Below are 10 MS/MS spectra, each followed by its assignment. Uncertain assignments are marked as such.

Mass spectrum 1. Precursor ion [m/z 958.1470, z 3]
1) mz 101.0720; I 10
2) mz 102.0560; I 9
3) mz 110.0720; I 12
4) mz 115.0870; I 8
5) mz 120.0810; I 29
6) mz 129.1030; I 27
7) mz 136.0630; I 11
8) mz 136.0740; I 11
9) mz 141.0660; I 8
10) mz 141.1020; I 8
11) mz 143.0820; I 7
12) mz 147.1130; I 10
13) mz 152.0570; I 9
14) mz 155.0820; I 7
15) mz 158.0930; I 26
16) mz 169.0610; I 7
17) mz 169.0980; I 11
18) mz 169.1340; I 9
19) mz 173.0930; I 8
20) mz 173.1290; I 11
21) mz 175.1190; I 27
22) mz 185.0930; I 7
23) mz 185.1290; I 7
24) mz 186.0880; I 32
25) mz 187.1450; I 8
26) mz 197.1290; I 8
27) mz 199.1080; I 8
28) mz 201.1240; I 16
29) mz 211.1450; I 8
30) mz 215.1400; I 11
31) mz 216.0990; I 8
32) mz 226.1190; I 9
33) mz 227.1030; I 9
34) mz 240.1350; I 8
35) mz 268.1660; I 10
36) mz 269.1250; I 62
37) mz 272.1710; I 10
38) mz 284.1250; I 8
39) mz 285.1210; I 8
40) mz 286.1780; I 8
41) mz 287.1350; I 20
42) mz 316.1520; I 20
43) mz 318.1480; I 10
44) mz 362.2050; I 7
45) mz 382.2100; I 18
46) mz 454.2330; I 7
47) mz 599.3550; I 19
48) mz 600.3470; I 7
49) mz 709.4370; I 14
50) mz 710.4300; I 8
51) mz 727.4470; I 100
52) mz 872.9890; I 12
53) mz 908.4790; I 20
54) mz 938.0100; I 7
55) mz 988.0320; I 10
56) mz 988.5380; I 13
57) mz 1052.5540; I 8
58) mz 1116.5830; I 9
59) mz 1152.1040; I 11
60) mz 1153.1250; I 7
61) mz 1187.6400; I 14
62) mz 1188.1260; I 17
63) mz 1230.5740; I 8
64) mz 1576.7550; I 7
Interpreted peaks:
y1 +K	147.1130
y6	727.4470
b2 +NA	186.0880
b3 +T	287.1350
y1-H2O	129.1030
y6-H2O	709.4370
y6-NH3	710.4300
y16-H3PO4²⁺	872.9890
y18-H3PO4²⁺	988.0320
y20-H3PO4²⁺	1116.5830
y21-H3PO4²⁺	1152.1040
y22-H3PO4²⁺	1187.6400
b2-NH3	169.0610
b3-H2O	269.1250
b4-H2O	382.2100
b5-NH3	454.2330
a2	158.0930
internal AA-CO	115.0870
internal AA	143.0820
internal AT-H2O	155.0820
internal AT	173.0930
internal LA	185.1290
internal TL-CO	187.1450
internal TL-H2O	197.1290
internal PE-CO	199.1080
internal TL	215.1400
internal PE	227.1030
internal ATL-H2O	268.1660
internal ATL	286.1780
imm(Q)	101.0720
imm(E)	102.0560
y18-H3PO4²⁺ isotope	988.5380
Candidate: NATLAAEQTEGLERPPS(ph)AIDPEVVRK isolated at M+1
Chance of being right: 85%
Competing matches: n/a
Modifications: phosphorylation on S17 | Formula: C119H200N35O45P | Species: Neurospora crassa

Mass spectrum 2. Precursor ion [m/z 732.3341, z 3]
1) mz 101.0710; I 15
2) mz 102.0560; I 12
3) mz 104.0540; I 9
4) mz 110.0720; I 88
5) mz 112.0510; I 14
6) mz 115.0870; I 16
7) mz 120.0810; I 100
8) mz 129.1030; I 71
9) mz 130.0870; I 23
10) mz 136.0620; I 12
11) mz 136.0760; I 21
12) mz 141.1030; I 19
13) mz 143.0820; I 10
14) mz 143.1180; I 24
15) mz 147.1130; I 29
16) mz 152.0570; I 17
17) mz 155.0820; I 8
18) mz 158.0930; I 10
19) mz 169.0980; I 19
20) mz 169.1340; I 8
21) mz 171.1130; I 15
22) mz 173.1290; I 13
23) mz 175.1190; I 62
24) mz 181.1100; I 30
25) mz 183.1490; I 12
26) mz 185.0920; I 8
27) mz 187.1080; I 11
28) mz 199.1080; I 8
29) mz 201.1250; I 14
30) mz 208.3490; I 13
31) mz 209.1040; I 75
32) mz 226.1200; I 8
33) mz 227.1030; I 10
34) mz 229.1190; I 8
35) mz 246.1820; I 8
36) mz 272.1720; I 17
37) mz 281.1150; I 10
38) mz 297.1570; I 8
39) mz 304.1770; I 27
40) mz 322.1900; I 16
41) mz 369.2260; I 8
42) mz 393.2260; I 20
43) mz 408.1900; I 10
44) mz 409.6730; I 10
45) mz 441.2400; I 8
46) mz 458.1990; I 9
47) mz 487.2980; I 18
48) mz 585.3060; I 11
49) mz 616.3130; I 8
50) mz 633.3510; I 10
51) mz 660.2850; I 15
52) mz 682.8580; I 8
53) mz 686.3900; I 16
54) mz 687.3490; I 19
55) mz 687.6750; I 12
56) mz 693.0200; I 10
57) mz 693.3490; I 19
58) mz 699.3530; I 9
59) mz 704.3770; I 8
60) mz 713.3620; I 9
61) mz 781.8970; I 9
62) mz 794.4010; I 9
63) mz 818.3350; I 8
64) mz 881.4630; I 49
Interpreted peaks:
y1 +R	175.1190
y2 +P	272.1720
y5 +GQQ	585.3060
y6 +Q	713.3620
y8 +PA	881.4630
y8²⁺	441.2400
b2 +HA	209.1040
y1-NH3	158.0930
b8-H3PO4	818.3350
b8-H3PO4²⁺	409.6730
b9-H3PO4²⁺	458.1990
a2	181.1100
internal PAQ	297.1570
imm(Q)	101.0710
imm(M)	104.0540
imm(H)	110.0720
Candidate: HAHSQS(ph)MGPMGIPAQGQQPR
Chance of being right: 45%
Competing matches: HAHS(ph)QSMGPMGIPAQGQQPR (confidence 30%)
Too few site-determining ions to place the modification firmly.

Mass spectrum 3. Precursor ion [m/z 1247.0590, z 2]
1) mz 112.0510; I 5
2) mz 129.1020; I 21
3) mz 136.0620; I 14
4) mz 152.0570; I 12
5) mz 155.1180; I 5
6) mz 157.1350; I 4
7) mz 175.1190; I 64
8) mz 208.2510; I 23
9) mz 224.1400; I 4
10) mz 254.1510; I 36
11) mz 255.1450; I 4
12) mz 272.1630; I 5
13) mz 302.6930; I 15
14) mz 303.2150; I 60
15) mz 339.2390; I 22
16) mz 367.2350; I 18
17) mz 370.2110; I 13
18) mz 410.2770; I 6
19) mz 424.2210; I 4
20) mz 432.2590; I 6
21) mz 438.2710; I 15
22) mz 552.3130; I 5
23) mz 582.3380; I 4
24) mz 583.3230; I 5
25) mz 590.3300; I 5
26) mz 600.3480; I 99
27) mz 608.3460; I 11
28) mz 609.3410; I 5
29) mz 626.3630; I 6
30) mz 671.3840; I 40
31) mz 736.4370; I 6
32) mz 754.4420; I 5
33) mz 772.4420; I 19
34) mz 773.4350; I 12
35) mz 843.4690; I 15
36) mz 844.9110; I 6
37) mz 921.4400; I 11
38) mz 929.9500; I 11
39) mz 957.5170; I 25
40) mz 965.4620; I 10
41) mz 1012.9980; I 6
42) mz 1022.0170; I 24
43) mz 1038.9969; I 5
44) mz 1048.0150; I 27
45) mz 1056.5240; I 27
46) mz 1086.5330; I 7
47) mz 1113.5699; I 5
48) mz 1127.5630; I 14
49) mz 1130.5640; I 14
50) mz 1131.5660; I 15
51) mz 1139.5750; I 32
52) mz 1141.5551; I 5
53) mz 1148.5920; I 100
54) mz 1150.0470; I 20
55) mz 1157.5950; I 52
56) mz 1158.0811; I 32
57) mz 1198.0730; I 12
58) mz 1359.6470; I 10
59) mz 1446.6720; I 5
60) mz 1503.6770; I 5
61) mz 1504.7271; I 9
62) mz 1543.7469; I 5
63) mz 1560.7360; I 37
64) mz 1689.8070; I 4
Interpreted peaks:
y1 +R	175.1190
y2 +K	303.2150
y3 +E	432.2590
y5 +PA	600.3480
y6 +A	671.3840
y7 +T	772.4420
y8 +A	843.4690
y9 +N	957.5170
y10 +E	1086.5330
y11 +A	1157.5950
y13 +SD	1359.6470
y14 +S	1446.6720
y15 +G	1503.6770
y16 +G	1560.7360
y17²⁺ +K	844.9110
y5-H2O	582.3380
y5-NH3	583.3230
y11-H2O	1139.5750
y19-H3PO4²⁺	929.9500
y20-H3PO4²⁺	965.4620
y21-H3PO4²⁺	1022.0170
b3-H3PO4	254.1510
b4-H3PO4	367.2350
b5-H3PO4	438.2710
a2	157.1350
Candidate: ALS(ph)LAS(ph)TKGGSSDAENATAPAEKR isolated at M+1
Chance of being right: 60%
Competing matches: ALS(ph)LAST(ph)KGGSSDAENATAPAEKR isolated at M+1 (confidence 35%)
Too few site-determining ions to place the modification firmly.
Species: Neurospora crassa

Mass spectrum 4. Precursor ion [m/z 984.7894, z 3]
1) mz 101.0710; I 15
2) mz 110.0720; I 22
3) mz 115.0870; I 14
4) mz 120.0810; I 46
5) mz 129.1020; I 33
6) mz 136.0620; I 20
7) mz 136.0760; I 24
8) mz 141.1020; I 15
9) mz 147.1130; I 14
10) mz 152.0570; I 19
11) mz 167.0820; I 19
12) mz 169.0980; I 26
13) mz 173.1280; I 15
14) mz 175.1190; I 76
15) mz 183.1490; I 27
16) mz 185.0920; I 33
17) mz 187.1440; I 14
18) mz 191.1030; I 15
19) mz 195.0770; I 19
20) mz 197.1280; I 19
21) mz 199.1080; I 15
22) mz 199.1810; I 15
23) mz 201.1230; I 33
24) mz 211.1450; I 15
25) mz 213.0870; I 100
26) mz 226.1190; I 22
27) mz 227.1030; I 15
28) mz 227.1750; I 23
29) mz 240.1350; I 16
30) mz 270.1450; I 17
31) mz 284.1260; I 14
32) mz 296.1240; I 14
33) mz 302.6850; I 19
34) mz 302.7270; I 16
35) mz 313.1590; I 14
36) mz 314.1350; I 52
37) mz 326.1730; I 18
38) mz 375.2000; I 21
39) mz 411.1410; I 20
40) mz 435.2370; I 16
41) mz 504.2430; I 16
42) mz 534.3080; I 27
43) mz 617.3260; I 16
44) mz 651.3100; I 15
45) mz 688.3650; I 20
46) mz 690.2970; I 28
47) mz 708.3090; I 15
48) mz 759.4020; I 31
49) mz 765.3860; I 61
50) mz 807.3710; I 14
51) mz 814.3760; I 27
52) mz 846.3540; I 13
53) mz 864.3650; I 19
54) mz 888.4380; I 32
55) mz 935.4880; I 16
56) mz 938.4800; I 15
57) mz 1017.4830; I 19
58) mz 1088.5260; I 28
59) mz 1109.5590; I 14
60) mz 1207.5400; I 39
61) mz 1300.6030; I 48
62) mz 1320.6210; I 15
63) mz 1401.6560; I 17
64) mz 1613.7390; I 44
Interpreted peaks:
y1 +R	175.1190
y3 +AE	375.2000
y4 +E	504.2430
y5 +L	617.3260
y6 +A	688.3650
y7 +A	759.4020
y8 +E	888.4380
y9 +E	1017.4830
y10 +A	1088.5260
y12 +PD	1300.6030
y13 +T	1401.6560
y15 +PD	1613.7390
y15²⁺	807.3710
b3 +SRS(ph)	411.1410
b6 +PSI	708.3090
b3-H3PO4	313.1590
b6-H2O	690.2970
b8-H2O	864.3650
b11-H2O	1207.5400
b12-H2O	1320.6210
internal PDA	284.1260
internal PDT-H2O	296.1240
internal PDT	314.1350
internal IPD	326.1730
Candidate: SRS(ph)PSISSLETIPDTPDAEEAALEAER isolated at M+1
Chance of being right: 85%
Competing matches: S(ph)RSPSISSLETIPDTPDAEEAALEAER isolated at M+1 (confidence 10%)
Too few site-determining ions to place the modification firmly.
Modifications: phosphorylation on S3 | Formula: C119H196N33O52P | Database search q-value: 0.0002 | Species: Neurospora crassa

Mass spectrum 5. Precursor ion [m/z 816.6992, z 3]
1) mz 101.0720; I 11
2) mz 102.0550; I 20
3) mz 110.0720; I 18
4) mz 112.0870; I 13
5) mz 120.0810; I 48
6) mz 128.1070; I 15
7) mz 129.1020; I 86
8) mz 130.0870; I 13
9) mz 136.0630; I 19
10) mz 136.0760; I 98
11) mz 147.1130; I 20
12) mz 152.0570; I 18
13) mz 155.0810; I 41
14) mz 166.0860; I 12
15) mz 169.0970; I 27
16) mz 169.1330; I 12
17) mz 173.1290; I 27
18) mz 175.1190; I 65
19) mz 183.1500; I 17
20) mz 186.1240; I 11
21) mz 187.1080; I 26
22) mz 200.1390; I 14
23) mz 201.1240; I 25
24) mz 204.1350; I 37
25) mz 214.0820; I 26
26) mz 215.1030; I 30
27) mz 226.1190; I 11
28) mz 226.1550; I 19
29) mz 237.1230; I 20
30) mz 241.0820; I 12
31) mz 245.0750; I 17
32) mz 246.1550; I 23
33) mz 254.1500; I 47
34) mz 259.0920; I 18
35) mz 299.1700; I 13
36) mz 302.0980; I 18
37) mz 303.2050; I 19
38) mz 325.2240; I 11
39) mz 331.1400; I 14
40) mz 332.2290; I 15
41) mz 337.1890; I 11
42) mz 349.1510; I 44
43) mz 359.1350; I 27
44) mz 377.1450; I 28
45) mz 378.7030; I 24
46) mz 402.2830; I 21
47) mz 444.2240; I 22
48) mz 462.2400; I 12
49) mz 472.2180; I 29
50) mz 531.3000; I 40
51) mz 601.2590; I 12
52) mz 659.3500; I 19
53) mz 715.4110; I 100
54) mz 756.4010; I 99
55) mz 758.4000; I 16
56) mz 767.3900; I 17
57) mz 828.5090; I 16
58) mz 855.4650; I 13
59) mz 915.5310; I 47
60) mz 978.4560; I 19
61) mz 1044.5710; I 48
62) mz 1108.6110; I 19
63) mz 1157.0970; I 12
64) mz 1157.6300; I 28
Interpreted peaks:
y1 +K	147.1130
y2 +G	204.1350
y3 +K	332.2290
y9	978.4560
b2 +VD	215.1030
y1-H2O	129.1020
y1-NH3	130.0870
y2-H2O	186.1240
a2	187.1080
imm(Q)	101.0720
imm(E)	102.0550
imm(Y)	136.0760
Candidate: VDEGYISQGPNKT(ph)PDTSMDKGK isolated at M+1
Chance of being right: 55%
Competing matches: n/a

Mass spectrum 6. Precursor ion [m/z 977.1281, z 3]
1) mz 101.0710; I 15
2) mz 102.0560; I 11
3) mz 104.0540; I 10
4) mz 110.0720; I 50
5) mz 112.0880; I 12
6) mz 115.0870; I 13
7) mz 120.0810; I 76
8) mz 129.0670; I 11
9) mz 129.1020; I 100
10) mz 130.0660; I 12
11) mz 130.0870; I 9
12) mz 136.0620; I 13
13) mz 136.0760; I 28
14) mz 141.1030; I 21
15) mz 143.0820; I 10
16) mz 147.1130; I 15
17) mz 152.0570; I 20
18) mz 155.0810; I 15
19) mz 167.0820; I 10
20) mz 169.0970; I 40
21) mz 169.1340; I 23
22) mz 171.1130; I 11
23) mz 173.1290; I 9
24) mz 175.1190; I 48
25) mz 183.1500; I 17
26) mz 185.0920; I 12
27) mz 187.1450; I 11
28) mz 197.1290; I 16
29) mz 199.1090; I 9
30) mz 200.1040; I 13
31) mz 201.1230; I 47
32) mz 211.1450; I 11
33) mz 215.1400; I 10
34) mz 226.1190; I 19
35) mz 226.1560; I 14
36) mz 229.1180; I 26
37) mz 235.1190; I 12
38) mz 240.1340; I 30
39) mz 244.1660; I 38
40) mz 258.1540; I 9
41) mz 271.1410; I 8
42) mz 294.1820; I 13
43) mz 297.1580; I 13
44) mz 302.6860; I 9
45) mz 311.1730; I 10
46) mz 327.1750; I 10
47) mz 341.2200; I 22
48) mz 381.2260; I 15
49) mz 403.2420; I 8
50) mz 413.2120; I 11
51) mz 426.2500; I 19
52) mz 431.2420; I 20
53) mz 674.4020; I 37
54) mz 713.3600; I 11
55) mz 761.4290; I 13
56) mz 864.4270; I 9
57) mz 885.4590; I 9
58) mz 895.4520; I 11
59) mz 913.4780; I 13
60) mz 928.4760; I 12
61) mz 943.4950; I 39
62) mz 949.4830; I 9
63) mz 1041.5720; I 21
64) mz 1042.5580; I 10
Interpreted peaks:
y1 +K	147.1130
y2 +P	244.1660
y3 +H	381.2260
y6 +PPV	674.4020
y7 +S	761.4290
b2 +RT	258.1540
y1-H2O	129.1020
y1-NH3	130.0870
y2-H2O	226.1560
b3-H3PO4	327.1750
b4-H3PO4	426.2500
b7-H3PO4	713.3600
b9-H3PO4	913.4780
b10-H3PO4	1041.5720
internal PPV	294.1820
internal PPVH	431.2420
imm(E)	102.0560
imm(H)	110.0720
imm(R-NH3)	112.0880
Candidate: RTS(ph)VSAESLKPVTDNSDNWSPPVHPK isolated at M+1
Chance of being right: 45%
Competing matches: RTSVSAES(ph)LKPVTDN(deam)SDNWSPPVHPK (confidence 10%); RTSVS(ph)AESLKPVTDNSDNWSPPVHPK isolated at M+1 (confidence 10%); RTSVSAES(ph)LKPVTDNSDN(deam)WSPPVHPK (confidence 10%)

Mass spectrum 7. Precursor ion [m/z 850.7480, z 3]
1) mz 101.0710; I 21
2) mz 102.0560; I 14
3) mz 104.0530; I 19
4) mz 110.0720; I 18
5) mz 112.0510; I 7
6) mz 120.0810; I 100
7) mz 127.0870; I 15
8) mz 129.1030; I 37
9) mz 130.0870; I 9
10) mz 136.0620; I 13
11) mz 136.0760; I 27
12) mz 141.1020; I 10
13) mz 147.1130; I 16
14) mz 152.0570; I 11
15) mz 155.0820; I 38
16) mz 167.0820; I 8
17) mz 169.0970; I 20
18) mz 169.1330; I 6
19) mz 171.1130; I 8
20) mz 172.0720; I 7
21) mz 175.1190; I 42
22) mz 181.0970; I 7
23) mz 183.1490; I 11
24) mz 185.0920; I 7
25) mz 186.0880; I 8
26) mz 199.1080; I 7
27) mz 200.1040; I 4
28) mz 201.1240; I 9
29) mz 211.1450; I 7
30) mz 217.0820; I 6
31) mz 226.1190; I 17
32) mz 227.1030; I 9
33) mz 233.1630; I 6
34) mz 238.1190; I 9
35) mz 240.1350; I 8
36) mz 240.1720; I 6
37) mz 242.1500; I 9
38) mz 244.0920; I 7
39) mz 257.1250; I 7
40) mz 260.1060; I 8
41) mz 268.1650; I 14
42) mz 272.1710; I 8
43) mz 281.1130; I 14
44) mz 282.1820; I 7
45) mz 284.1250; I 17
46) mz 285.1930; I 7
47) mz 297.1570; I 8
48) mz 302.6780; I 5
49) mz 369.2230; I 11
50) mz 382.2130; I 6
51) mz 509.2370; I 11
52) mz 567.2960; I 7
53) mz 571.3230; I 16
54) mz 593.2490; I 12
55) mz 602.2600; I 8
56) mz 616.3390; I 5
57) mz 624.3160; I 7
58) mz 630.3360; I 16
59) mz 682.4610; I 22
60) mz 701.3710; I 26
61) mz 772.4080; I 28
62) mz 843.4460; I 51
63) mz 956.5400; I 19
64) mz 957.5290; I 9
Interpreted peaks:
y1 +R	175.1190
y6	630.3360
y7 +A	701.3710
y8 +A	772.4080
y9 +A	843.4460
y10 +I	956.5400
b2 +AN	186.0880
b6	624.3160
b4-H2O	382.2130
b11-H2O²⁺	602.2600
internal AAN	257.1250
imm(Q)	101.0710
imm(M)	104.0530
imm(H)	110.0720
Candidate: ANTISHVDTTT(ph)MQLIAAANAQAAR isolated at M+1
Chance of being right: 35%
Competing matches: ANTISHVDT(ph)TTMQLIAAANAQAAR isolated at M+1 (confidence 15%); ANTISHVDTT(ph)TMQLIAAANAQAAR isolated at M+1 (confidence 15%); ANT(ph)ISHVDTTTMQLIAAANAQAAR isolated at M+1 (confidence 10%)
Too few site-determining ions to place the modification firmly.

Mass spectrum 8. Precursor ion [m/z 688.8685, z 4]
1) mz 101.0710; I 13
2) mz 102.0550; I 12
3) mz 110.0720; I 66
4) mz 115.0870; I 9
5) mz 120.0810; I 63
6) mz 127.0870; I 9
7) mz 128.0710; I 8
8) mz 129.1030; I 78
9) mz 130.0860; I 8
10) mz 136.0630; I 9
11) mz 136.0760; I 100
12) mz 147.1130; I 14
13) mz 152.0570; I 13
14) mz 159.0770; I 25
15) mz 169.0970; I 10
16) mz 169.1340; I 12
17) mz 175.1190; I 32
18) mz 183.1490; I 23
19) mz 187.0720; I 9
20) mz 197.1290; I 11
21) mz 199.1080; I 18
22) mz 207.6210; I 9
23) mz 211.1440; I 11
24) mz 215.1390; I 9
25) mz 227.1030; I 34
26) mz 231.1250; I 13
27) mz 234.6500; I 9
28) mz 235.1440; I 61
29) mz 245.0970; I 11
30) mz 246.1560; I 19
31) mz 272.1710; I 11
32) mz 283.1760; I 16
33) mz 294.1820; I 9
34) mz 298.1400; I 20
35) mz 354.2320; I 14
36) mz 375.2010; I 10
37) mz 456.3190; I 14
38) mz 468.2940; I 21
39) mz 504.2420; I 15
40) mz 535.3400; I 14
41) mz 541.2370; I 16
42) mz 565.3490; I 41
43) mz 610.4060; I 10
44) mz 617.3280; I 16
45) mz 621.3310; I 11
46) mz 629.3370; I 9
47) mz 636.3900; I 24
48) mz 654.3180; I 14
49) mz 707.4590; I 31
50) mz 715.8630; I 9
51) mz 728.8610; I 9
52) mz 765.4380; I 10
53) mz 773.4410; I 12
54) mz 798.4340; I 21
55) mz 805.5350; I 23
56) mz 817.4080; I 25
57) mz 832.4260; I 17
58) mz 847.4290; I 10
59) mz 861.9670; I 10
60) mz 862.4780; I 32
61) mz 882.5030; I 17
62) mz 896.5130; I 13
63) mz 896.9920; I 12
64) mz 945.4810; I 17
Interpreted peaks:
y1 +R	175.1190
y4 +PPV	468.2940
y4²⁺	234.6500
y5 +P	565.3490
y5²⁺	283.1760
y6 +A	636.3900
y7 +E	765.4380
y8 +P	862.4780
y13³⁺	504.2420
b7	832.4260
b14²⁺	847.4290
b16²⁺ +PV	945.4810
b14-H3PO4²⁺	798.4340
b16-H3PO4²⁺	896.5130
internal PVP	294.1820
internal PEA	298.1400
imm(Q)	101.0710
imm(E)	102.0550
imm(Y)	136.0760
Candidate: LQSRPSYIAKPRES(ph)PVPEAPPPVR isolated at M+1
Chance of being right: 60%
Competing matches: LQSRPSY(ph)IAKPRESPVPEAPPPVR isolated at M+1 (confidence 10%); LQSRPS(ph)YIAKPRESPVPEAPPPVR isolated at M+1 (confidence 10%); LQS(ph)RPSYIAKPRESPVPEAPPPVR isolated at M+1 (confidence 5%)
Too few site-determining ions to place the modification firmly.
Species: Neurospora crassa

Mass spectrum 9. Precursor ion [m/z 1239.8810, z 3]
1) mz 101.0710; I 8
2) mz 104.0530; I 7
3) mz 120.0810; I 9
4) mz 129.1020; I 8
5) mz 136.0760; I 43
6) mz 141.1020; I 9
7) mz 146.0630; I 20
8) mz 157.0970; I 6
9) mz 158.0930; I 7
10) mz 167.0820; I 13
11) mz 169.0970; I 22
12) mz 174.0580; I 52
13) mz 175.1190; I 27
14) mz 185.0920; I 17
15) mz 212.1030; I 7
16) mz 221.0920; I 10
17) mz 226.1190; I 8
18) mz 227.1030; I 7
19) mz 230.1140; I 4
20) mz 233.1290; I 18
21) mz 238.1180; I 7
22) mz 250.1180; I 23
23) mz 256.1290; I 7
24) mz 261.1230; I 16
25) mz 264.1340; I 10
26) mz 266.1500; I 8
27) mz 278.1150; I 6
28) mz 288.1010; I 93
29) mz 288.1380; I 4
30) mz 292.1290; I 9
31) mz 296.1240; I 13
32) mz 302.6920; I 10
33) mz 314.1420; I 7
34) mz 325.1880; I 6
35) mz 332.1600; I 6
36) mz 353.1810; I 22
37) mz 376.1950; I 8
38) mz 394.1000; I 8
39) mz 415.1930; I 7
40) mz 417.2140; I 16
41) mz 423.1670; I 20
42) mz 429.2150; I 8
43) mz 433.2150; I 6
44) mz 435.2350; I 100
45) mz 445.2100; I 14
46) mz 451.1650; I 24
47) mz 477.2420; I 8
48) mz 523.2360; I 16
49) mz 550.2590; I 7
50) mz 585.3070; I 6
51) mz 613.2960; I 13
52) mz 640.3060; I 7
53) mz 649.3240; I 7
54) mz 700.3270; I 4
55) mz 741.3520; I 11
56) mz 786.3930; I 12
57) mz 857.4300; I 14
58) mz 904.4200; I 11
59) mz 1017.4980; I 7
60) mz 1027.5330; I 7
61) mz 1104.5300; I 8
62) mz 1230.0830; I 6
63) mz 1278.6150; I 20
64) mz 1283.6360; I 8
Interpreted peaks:
y1 +R	175.1190
y3 +NS	376.1950
y4 +T	477.2420
y5 +Y	640.3060
y6 +T	741.3520
y7 +Y	904.4200
y8 +L	1017.4980
y9 +S	1104.5300
b3 +NAQ	314.1420
b4 +T	415.1930
y12-H3PO4²⁺	700.3270
a2	158.0930
imm(Q)	101.0710
imm(M)	104.0530
imm(F)	120.0810
imm(Y)	136.0760
Candidate: NAQTPNGQVFGNSMMINGMPES(ph)PESLYTYTNSR isolated at M+2
Chance of being right: 80%
Competing matches: n/a

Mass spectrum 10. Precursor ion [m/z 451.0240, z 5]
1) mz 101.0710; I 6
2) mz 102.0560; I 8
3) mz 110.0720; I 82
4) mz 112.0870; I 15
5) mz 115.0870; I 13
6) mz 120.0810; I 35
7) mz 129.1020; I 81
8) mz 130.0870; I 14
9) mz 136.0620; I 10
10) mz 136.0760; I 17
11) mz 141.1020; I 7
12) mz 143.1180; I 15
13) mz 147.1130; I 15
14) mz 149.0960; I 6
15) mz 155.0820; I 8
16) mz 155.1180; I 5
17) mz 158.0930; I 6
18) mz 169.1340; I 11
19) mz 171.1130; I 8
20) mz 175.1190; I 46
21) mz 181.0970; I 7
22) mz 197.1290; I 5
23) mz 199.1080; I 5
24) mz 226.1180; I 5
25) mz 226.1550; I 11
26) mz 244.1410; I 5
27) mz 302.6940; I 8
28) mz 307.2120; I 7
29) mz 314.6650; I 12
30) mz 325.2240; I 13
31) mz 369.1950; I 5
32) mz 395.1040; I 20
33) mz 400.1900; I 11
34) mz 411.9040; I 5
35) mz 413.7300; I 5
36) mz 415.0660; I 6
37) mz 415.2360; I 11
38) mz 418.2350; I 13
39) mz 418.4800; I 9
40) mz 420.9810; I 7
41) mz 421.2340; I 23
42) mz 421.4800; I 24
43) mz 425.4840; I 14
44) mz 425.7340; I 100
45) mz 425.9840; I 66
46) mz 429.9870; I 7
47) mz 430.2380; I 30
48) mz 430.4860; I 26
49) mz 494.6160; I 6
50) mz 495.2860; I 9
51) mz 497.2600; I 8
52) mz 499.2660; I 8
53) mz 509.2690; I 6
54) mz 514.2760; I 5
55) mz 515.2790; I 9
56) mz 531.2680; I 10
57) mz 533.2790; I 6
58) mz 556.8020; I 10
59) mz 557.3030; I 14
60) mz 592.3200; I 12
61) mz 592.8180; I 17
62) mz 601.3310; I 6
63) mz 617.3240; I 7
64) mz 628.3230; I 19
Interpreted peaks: nothing assigned
Candidate: unknown

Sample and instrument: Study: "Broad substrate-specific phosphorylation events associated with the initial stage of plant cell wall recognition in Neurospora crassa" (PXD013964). Sample organism: Neurospora crassa. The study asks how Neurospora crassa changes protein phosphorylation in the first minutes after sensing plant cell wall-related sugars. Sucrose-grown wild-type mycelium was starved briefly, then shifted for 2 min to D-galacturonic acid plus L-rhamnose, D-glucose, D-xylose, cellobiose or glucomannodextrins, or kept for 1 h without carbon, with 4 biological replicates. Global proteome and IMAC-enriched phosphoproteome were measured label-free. The proteins were cleaved with trypsin. The instrument in this experiment was Q Exactive.